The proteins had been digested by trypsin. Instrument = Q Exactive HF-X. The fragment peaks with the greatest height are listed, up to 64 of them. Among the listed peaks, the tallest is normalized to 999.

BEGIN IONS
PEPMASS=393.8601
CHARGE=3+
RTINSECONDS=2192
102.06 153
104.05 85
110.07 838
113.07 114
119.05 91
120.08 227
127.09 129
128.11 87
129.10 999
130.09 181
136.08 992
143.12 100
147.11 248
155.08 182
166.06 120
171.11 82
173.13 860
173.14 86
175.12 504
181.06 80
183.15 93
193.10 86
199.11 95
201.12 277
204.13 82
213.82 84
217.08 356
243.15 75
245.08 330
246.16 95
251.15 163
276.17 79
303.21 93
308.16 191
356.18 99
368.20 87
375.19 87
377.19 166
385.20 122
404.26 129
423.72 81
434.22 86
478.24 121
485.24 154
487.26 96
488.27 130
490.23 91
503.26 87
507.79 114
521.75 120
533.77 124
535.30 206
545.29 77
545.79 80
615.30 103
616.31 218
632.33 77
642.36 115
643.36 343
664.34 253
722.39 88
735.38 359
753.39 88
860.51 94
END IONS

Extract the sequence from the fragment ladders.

The precursor at m/z 393.8601 with charge 3+ has a neutral mass of 1178.558 Da.

y ladder as read from the C-terminus, with water plus a proton (19.018) as the base:
y1 175.12: +156.10 = R
y2 303.21: +128.09 = K
y3 404.26: +101.05 = T
y4 535.30: +131.04 = M
y5 664.34: +129.04 = E
y6 735.38: +71.04 = A
Last y -> MH+ (whole peptide): 444.19 = a gap, not read here

These steps get as far as (444.19 Da)AEMTKR, leaving the gaps open.

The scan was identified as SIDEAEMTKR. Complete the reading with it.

- SIDE: calculated 444.186, observed 444.19
The whole peptide comes to 1178.560 Da, against 1178.558 measured.

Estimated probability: 99%
Assigned peaks: 173.13 a2, 175.12 y1, 735.38 y6, 201.12 b2, 664.34 y5, 535.30 y4, 102.06 imm. E, 404.26 y3, 303.21 y2, 490.23 y8++, 368.20 y6++, 104.05 imm. M, 423.72 y7-H2O++